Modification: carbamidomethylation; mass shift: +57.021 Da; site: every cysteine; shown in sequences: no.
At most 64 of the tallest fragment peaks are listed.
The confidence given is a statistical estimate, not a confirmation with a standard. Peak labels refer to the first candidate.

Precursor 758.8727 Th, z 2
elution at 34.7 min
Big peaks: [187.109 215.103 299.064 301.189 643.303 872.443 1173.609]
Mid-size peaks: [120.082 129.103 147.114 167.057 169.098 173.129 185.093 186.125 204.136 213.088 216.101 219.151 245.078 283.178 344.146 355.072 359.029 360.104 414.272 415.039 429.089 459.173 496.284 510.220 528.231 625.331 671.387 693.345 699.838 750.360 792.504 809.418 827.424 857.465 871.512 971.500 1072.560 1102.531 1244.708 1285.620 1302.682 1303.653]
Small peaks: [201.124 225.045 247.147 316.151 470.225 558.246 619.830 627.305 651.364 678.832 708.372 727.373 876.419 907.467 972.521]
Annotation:
147.114: y1
204.136: y2
301.189: y3
414.272: y4
872.443: y8
971.500: y9
1072.560: y10
1173.609: y11
215.103: b2
344.146: b3
129.103: y1-H2O
186.125: y2-H2O
283.178: y3-H2O
1285.620: y12-NH3
528.231: b5-H2O
627.305: b6-H2O
187.109: a2
316.151: a3
750.360: prec-NH3^2
173.129: int. TV-CO
201.124: int. TV
245.078: int. DE
360.104: int. DED
459.173: int. VDED
Peptide: N[Deamidated]VETTVDEDVLPGK
P(correct): 99%
Modifications: deamidation on N1 | Molecular formula: C64H105N15O27 | Monoisotopic mass: 1515.7304 Da | Precursor error: +0.3 ppm | Backbone bonds with an ion: 9 of 13 | Protein: Glycoprotein integral membrane protein 1 (GINM1, Q9NU53) | Residues: 211-224 | Measured neutral mass: 1515.731 Da | Stretches of unproven order: N1-V2, D7-V10

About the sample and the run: The sample is from Homo sapiens. Proteolysis was carried out with trypsin. The method of fragmentation was HCD.